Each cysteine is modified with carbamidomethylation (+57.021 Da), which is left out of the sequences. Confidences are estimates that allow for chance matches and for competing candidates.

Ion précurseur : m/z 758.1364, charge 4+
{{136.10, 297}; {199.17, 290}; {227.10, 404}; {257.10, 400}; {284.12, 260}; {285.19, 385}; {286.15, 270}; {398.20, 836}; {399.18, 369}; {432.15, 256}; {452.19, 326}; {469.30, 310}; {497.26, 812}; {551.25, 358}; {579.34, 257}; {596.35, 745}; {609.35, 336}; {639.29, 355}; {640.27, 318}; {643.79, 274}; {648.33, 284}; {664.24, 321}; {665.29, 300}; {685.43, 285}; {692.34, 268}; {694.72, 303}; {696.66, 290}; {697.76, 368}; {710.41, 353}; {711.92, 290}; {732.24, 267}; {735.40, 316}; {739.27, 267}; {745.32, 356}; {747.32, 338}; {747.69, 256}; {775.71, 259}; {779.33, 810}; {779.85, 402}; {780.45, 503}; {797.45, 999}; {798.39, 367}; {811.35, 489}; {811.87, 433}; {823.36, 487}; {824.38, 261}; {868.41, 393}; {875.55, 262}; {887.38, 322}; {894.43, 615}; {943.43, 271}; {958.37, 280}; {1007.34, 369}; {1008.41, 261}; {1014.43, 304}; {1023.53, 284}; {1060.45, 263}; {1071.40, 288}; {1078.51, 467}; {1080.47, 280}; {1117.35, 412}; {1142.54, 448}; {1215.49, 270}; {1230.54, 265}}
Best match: KGIVVVNSPEGNTIAAAEHALAMM(ox)LSM(ox)SR
Certainty: 0.75
Lower-ranked matches: KGIVVVNSPEGNTIAAAEHALAM(ox)MLSM(ox)SR - 0.20
Assigned peaks, taking the likeliest candidate: b4 at 398.20, b5 at 497.26, b6-NH3 at 579.34, b6 at 596.35, y5 at 609.35, b13(2+) at 648.33, b7-H2O at 692.34, b7 at 710.41, y21(3+) at 745.32, y14(2+) or b16(2+) at 775.71, b8 at 797.45, b8 isotope at 798.39, y15(2+) or b17(2+) at 811.35, y16(2+) at 868.41, y7 at 887.38, b9 at 894.43, y8 at 958.37, b10 at 1023.53, y9 at 1071.40, b11 at 1080.47, y21(2+) at 1117.35, y10 at 1142.54

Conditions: Sample species: Trichodesmium erythraeum IMS101. Recorded for this sample: strain: IMS101. Digestion enzyme: trypsin. Analysis was carried out on Orbitrap Fusion. Fragment tolerance: 0.5 m/z.